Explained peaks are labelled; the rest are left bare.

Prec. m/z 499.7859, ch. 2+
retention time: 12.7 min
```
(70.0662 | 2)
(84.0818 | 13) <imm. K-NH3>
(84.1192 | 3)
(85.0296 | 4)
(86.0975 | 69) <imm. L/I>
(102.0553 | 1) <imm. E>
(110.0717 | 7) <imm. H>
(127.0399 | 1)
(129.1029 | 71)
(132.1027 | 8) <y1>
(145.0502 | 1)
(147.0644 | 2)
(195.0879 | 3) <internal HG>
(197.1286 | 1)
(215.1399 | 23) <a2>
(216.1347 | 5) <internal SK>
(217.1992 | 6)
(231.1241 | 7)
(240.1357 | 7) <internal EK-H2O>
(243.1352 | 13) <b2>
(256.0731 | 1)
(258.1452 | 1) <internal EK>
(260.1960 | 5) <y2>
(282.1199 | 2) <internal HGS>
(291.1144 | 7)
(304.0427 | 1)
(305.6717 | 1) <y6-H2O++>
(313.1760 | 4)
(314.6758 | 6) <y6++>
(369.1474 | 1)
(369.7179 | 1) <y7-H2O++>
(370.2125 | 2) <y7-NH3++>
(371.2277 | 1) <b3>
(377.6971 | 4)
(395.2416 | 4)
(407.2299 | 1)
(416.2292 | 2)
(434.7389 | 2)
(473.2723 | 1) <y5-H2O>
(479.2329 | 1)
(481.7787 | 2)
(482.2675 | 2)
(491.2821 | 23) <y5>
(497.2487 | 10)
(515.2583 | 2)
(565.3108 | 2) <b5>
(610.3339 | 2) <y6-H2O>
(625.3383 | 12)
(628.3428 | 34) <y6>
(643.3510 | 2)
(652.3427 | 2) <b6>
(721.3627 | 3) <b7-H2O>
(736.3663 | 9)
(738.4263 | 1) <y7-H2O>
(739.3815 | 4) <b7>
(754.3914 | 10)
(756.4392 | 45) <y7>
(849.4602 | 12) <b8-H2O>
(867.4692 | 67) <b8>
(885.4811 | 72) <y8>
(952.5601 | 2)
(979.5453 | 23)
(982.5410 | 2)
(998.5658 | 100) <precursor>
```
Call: IEKHGSSKI
Probability: 99%
Alternative assignments: none found
PTMs: none; Share of listed intensity explained: 73%; Cleavages seen: 8 of 8; Species: Homo sapiens; Residues the ladder does not order: none

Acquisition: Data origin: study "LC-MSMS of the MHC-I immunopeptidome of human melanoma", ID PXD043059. Sample: Homo sapiens. Conditions of this sample: extract: MHC class I immunoprecipitated peptides. Keep in mind that nobody digested this sample with a protease before measuring it. Instrument used: orbitrap.